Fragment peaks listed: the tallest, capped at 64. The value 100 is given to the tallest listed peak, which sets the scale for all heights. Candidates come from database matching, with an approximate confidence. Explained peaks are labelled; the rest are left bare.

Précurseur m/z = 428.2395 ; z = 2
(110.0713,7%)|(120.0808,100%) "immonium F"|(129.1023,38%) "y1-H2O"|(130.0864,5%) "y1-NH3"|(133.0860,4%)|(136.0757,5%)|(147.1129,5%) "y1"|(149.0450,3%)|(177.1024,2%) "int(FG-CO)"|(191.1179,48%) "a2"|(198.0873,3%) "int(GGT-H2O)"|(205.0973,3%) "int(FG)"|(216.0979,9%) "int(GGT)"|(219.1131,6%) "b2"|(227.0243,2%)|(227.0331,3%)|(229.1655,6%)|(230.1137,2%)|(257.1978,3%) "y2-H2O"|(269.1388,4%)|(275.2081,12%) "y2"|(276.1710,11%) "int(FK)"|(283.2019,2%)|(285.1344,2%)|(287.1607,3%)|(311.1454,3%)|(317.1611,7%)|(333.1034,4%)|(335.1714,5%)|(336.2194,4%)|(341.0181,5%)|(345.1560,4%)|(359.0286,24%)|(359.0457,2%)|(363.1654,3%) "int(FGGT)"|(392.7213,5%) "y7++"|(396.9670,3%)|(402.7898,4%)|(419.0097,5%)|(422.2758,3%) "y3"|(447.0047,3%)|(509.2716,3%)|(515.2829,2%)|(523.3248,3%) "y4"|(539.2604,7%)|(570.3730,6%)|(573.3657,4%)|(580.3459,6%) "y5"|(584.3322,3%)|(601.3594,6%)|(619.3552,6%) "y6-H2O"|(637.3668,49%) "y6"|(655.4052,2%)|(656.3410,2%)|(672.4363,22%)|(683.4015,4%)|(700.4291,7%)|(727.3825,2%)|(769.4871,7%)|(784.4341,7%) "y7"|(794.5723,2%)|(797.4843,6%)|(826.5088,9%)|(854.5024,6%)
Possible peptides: {"AFGGTFKK": "99%"}
Monoisotopic mass: 854.4650 Da; Intensity explained: 60%; Bond coverage: 7 of 7; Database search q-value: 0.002; Protein match: Phospholipid transfer protein (PLTP, P55058); Protein positions: 156-163; Measured neutral mass: 854.464 Da

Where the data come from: Sample source (organism): Homo sapiens. Sample conditions: material: lung tumor tissue; clinical group: non-small cell lung carcinoma; extract: MHC class I immunoprecipitation (W6/32), eluted peptides. The peptides under study were measured in the absence of a protease digestion step. The peptides were measured on orbitrap.